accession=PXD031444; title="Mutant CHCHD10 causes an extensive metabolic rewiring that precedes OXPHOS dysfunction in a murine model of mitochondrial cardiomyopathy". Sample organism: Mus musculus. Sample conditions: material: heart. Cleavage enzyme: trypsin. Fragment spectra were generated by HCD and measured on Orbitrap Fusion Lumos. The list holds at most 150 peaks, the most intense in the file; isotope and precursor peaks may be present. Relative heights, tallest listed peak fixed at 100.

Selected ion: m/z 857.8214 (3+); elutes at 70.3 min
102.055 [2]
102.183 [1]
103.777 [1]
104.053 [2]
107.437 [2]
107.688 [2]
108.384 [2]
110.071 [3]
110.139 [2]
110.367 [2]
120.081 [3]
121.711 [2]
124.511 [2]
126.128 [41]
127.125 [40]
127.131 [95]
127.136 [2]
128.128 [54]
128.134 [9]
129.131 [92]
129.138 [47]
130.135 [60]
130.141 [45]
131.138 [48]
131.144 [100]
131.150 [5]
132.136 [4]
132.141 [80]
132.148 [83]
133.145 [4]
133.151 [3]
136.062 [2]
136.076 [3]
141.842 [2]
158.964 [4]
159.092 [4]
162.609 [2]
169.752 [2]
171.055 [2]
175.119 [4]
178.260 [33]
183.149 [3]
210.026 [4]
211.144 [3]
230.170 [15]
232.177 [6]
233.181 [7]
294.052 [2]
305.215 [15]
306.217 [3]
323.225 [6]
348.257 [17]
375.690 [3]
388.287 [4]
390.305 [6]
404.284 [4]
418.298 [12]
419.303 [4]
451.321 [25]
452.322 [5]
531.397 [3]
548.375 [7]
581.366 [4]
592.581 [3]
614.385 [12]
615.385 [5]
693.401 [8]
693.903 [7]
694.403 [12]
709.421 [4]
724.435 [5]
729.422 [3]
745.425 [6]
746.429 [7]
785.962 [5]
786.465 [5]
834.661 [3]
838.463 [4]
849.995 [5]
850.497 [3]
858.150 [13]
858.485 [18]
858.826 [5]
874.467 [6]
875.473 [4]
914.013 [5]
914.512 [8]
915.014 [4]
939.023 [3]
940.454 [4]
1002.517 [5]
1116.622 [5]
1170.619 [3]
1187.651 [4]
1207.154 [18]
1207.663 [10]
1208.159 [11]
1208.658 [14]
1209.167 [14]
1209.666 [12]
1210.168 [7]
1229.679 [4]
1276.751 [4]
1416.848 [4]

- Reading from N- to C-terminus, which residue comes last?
  Residue: lysine (K).

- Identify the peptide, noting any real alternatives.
  [TMTpro]-LYQEK[TMTpro]DALQEMYK[TMTpro] [90%]

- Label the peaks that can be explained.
    131.144 tag reporter
  127.131 tag reporter
  129.131 tag reporter
  132.148 tag reporter
  132.141 tag reporter
  130.135 tag reporter
  128.128 tag reporter
  131.138 tag reporter
  129.138 tag reporter
  130.141 tag reporter
  126.128 tag reporter
  127.125 tag reporter
  451.321 y1
  305.215 intact tag
  614.385 y2
  418.298 b1
  128.134 tag reporter
  914.512 b10(2+) iso1
  693.401 b6(2+)
  693.903 b6(2+) iso1
  390.305 a1
  745.425 y3
  874.467 y4
  131.150 tag reporter
  914.013 b10(2+)
  452.322 y1 iso1
  1002.517 y5
  615.385 y2 iso1
  875.473 y4 iso1
  581.366 b2
  915.014 b10(2+) iso2
  419.303 b1 iso1
  132.136 tag reporter
  838.463 b4
  709.421 b3
  133.145 tag reporter
  306.217 intact tag iso1
  136.076 imm. Y
  133.151 tag reporter
  104.053 imm. M
  102.055 imm. E
  127.136 tag reporter

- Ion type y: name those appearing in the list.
  y1, y2, y3, y4 and y5.

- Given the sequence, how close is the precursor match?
  A theoretical m/z of 857.8151 puts the error at +7.3 ppm.

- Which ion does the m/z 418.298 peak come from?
  The peak at m/z 418.298 is assigned to b1, which represents the first residue (L), charge 1+.